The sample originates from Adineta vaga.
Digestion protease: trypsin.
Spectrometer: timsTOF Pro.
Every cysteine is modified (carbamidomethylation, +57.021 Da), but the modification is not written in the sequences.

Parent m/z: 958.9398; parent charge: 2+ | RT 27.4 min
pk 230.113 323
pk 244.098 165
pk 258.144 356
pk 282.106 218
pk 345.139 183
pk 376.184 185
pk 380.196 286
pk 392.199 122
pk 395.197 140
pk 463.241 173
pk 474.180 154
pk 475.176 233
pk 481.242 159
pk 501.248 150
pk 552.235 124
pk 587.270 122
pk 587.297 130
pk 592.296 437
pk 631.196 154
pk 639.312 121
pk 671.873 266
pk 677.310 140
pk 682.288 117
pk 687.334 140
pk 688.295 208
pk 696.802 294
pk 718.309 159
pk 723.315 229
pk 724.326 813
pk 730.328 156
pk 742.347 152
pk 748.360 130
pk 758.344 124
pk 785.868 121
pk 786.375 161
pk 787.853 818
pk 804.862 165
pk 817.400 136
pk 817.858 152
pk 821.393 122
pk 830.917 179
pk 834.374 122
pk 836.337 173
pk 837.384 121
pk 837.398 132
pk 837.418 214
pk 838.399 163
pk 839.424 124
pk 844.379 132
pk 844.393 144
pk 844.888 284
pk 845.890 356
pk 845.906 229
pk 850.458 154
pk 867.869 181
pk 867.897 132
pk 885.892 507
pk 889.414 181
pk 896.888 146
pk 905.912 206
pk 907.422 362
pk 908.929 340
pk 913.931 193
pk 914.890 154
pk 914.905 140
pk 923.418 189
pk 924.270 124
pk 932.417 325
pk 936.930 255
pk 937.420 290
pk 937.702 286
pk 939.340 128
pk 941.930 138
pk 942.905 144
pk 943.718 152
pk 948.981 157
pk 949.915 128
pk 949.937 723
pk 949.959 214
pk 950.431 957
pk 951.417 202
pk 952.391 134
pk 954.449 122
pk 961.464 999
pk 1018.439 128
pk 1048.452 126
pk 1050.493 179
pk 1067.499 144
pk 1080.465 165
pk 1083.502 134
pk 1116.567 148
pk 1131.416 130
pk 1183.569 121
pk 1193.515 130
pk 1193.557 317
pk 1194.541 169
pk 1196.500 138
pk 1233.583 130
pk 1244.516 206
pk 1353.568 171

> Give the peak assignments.
b2 = 230.113; y2-H2O = 258.144; int TNE = 345.139; int EHL = 380.196; int HLET = 481.242; b5 = 587.270; y5 = 592.296; b6 = 724.326; y12^2+ = 730.328; y13^2+ = 787.853; b7 = 837.418; y14^2+ = 844.393; y14^2+ isotope = 844.888; b15^2+ = 885.892; parent-H2O^2+ = 949.937; parent-NH3^2+ = 950.431; y8 = 951.417; b9-NH3 = 1050.493; b9 = 1067.499; y9 = 1080.465; y10 = 1193.557

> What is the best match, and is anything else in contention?
TQIDEHLETEETTNEK, 0.99